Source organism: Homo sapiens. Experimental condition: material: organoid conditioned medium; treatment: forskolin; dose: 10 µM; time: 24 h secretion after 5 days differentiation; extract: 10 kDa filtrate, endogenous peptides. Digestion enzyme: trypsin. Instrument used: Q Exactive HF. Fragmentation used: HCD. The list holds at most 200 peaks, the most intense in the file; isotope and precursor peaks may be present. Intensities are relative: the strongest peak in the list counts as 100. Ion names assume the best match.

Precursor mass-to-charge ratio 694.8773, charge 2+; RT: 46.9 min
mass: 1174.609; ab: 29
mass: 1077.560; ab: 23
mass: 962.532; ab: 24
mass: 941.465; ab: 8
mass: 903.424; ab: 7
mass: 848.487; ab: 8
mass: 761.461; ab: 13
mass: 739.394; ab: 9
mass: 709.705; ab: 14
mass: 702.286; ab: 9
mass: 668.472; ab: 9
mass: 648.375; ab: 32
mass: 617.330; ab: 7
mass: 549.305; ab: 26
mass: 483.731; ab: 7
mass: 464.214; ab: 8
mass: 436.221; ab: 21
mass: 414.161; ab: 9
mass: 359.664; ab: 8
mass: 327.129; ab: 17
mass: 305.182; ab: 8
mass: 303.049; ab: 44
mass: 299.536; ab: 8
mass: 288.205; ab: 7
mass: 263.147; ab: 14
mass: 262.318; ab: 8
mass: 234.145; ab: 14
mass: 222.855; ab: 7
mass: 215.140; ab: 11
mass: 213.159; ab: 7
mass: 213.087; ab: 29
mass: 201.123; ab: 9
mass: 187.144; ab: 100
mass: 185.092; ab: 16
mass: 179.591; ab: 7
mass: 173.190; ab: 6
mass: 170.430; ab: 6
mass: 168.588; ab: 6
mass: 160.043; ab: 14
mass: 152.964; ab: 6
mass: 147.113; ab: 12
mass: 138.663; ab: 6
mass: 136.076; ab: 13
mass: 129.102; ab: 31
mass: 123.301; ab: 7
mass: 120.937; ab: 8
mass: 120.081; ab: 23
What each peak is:
y1-H2O: 129.102
y1: 147.113
int(PD-CO): 185.092
a2: 187.144
int(SI): 201.123
int(PD): 213.087
int(IV): 213.159
b2: 215.140
y2: 234.145
y3: 305.182
int(PDN): 327.129
int(PDNS): 414.161
y4: 436.221
y5: 549.305
y6: 648.375
y7: 761.461
y8: 848.487
y9: 962.532
y10: 1077.560
y11: 1174.609
Candidate sequences: {"TIPDNSIVLMASK": 0.99}
PTMs: none; Elemental formula: C60H105N15O20S; Error: +1.4 ppm; Matched intensity: 61%; Bonds covered: 11 of 12; Source protein: Cell migration-inducing and hyaluronan-binding protein (CEMIP, Q8WUJ3); Location: 1282-1294; Termini: one end was not made by the enzyme